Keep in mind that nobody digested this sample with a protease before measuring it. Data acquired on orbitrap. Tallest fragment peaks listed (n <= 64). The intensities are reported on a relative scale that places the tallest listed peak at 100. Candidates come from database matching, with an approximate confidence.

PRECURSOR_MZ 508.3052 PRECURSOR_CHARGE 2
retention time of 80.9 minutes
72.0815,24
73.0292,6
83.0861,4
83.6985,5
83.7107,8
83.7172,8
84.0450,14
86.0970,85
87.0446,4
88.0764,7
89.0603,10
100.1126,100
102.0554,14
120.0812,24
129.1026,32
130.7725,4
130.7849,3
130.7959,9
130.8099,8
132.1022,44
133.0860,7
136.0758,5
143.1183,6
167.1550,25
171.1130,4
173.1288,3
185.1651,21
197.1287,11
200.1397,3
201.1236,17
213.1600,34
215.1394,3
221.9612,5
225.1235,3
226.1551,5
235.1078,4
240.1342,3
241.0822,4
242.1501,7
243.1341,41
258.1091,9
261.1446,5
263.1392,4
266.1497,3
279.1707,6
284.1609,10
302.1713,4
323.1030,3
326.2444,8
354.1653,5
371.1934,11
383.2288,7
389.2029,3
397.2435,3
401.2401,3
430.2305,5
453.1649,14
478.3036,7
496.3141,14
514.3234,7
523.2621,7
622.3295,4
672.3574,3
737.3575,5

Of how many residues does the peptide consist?
Peptide length = 9 residues.

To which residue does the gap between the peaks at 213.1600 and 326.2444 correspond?
The distance between the peaks is 113.0844, which fits the residue mass of leucine or isoleucine (L/I), 113.0841.

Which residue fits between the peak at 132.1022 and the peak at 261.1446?
Gap 129.0424: glutamate (E), residue mass 129.0426.

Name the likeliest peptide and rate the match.
VLISTLQEL
Estimated confidence: 99%
Competing matches: none in contention

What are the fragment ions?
{"immonium V": 72.0815, "immonium E-H2O": 84.0450, "immonium L/I": 86.0970, "immonium E": 102.0554, "y1": 132.1022, "a2": 185.1651, "b2": 213.1600, "y2-H2O": 243.1341, "y2": 261.1446, "int IST-H2O": 284.1609, "int IST": 302.1713, "b3": 326.2444, "y3-H2O": 371.1934, "y3": 389.2029, "int STLQ": 430.2305, "b5-H2O": 496.3141, "b5": 514.3234, "y6-H2O": 672.3574}

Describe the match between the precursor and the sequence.
Calc. m/z 508.3053, error -0.3 ppm.

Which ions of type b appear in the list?
b2, b3 and b5.

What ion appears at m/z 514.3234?
At m/z 514.3234 the ion is b5, which denotes the first 5 residues (VLIST), charge 1+.

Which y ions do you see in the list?
y1, y2 and y3.